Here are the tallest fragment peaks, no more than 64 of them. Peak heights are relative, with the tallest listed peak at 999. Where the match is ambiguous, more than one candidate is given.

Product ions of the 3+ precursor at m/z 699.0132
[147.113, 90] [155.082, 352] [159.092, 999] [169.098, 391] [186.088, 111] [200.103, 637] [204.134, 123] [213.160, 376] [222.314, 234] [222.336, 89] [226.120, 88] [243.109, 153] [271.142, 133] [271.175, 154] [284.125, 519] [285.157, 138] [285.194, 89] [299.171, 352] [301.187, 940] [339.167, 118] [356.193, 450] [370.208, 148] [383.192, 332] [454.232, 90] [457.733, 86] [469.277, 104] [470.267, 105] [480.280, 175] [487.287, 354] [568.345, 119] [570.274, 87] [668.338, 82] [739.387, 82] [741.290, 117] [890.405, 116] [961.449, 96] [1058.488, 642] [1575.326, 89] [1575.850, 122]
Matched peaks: 147.113 (y1+ +K) | 204.134 (y2+ +G) | 301.187 (y3+ +P) | 890.405 (y9+) | 961.449 (y10+ +A) | 1058.488 (y11+ +P) | 200.103 (b3+ +AGA) | 299.171 (b4+ +V) | 370.208 (b5+ +A) | 570.274 (y12-H2O++) | 271.175 (a4+) | 155.082 (int(PG)) | 169.098 (int(AP)) | 226.120 (int(PAG)) | 243.109 (int(AGN)) | 284.125 (int(PAD)) | 383.192 (int(PADV)) | 668.338 (int(PADVWV)) | 159.092 (Imm-W)
Likeliest peptide: AGAVAPADVWVPAGNTGMEPGK
Confidence in the match: 90%
Modified residues: none | Monoisotopic mass: 2094.0204 Da | Precursor error: -1.3 ppm | Bonds covered: 9 of 21 | Species: Sordaria macrospora | Measured neutral mass: 2094.018 Da | Stretches of unproven order: A1-A3, P6-V11, G14-E19

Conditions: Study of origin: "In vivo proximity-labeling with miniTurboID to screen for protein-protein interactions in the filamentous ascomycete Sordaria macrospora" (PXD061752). Source species: Sordaria macrospora. Proximity labeling (BioID) with a smaller miniTurboID biotin ligase was tested in the filamentous fungus Sordaria macrospora, using the STRIPAK interactor SCI1 as bait. Strains expressing SCI1-TurboID, SCI1-miniTurboID (complementing a sci1 deletion) or free TurboID (control) were grown in three biological replicates, and biotinylated proteins were enriched and identified by label-free LC-MS. Recorded for this sample: material: mycelium, biotin affinity-enriched proteins; medium: Biomalt maize medium. enzyme=trypsin. Measurements were performed with Q Exactive HF as the instrument. Peaks come from MaxQuant's processed lists, in which most multiply charged fragments are given as 1+.